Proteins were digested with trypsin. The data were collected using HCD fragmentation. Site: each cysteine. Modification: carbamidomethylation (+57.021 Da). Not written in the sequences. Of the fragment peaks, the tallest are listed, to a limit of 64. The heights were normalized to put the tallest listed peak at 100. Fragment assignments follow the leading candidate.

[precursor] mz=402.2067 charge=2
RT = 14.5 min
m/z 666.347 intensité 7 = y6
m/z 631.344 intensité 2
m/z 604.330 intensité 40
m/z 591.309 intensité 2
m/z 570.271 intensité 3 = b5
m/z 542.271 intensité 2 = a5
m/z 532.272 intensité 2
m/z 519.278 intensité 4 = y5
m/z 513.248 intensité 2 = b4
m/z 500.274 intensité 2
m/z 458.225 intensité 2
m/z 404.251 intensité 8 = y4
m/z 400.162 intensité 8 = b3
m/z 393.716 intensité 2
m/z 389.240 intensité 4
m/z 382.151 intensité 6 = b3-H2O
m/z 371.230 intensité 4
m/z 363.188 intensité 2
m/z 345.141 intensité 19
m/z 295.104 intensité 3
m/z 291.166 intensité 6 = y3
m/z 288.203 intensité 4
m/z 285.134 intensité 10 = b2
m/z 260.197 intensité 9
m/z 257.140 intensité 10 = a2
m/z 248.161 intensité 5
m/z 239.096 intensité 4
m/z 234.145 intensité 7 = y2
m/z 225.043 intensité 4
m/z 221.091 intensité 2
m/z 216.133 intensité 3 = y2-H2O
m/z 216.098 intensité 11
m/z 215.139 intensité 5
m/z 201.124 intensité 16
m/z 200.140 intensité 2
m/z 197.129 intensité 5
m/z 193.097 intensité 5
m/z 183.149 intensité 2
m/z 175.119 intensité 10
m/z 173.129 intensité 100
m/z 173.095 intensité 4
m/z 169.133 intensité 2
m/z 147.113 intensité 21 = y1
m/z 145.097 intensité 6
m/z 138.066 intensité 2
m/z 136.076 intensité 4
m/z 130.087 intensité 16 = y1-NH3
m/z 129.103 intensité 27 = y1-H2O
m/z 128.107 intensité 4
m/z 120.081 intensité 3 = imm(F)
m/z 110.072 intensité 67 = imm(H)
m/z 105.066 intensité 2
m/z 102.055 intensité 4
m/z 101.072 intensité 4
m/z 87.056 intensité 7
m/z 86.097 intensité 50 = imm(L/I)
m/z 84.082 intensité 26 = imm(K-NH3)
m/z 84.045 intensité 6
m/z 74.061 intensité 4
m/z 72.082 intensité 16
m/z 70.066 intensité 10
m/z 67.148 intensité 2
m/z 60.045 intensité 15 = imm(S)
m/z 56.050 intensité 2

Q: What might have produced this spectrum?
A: HFDLGSK, near certain

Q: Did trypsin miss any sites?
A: No, none.

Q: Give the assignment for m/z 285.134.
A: m/z 285.134 is b2: the first 2 residues (HF), charge 1+.